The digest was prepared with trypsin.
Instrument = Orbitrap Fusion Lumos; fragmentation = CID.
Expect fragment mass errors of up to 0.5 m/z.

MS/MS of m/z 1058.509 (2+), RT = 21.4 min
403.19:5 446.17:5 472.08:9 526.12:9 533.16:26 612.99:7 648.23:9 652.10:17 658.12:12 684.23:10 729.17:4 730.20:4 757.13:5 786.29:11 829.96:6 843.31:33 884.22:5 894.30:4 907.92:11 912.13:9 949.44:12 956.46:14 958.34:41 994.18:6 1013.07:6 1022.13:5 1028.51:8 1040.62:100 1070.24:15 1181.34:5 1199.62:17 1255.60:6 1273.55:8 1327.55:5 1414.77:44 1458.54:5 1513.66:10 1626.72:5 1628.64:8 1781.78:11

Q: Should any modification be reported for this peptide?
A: No reportable modification.

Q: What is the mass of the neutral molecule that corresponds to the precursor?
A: 2115.003 Da, from (m/z − 1.00728) × 2.

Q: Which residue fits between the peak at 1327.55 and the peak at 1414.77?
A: For a gap of 87.22, the match is serine (S), with residue mass 87.03.

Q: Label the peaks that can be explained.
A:
  472.08 y4
  658.12 y6 +SV
  729.17 y7 +A
  786.29 y8 +G
  843.31 y9 +G
  956.46 y10 +L
  1070.24 y11 +N
  1199.62 y12 +E
  1327.55 y13 +Q
  1414.77 y14 +S
  1513.66 y15 +V
  757.13 y15 2+
  1628.64 y16 +D
  907.92 y18 2+ +GE
  958.34 y19 2+ +T
  1273.55 b12
  1458.54 b15 +GGA
  1781.78 b18 +SVH
  1181.34 y12-H2O
  949.44 y19-H2O 2+
  684.23 b7-H2O
  1028.51 b10-H2O
  1255.60 b12-H2O
  1626.72 b17-H2O

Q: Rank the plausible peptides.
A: TVTGEDVSQENLGGASVHSTK
Posterior probability: 99%

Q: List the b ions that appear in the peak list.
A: b12, b15 and b18.